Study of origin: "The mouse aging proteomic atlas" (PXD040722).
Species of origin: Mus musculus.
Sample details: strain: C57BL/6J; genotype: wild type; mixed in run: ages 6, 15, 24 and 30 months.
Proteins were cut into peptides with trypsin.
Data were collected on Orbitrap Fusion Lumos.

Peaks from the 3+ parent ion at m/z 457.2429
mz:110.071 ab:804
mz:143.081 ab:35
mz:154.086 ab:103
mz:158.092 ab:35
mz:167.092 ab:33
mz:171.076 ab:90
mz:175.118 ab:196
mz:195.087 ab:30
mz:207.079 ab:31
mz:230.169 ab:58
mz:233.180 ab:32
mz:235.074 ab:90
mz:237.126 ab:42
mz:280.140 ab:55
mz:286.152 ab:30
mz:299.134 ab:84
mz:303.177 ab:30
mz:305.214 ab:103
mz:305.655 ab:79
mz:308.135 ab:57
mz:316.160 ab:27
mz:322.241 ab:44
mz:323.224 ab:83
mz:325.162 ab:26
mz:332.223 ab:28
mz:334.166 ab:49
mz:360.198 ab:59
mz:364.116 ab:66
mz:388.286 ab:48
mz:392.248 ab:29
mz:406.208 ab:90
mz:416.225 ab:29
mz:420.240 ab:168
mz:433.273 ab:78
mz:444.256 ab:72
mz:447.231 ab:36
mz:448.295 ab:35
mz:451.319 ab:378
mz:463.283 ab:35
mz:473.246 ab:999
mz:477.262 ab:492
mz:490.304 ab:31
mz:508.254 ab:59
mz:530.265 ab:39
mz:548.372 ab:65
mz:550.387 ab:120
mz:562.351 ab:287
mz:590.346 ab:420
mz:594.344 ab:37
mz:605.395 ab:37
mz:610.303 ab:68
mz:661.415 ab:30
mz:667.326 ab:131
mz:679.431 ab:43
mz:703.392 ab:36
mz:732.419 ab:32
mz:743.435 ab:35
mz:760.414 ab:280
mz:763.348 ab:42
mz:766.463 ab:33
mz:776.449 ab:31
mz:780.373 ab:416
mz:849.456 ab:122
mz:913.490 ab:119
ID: (tmtpro)-DGLP(ox)GHP(ox)GQR
P(correct): 90%
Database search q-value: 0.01; Measured neutral mass: 1368.707 Da; Order not fixed by the main ion series: none
Labelled peaks: immonium H (110.071) | internal P(ox)G-CO (143.081) | y1-NH3 (158.092) | internal GH-CO (167.092) | internal P(ox)G (171.076) | y1 (175.118) | internal GH (195.087) | y4^2 (237.126) | y2-NH3 (286.152) | internal P(ox)GQ (299.134) | y2 (303.177) | whole tag (305.214) | y5^2 (305.655) | internal P(ox)GH (308.135) | y6^2 (334.166) | y3 (360.198) | a1 (392.248) | b1 (420.240) | y8^2 (447.231) | y4 (473.246) | b2 (477.262) | a3 (562.351) | b3 (590.346) | y5 (610.303) | y6 (667.326) | b4 (703.392) | a5 (732.419) | b5 (760.414) | y7-NH3 (763.348) | y7 (780.373)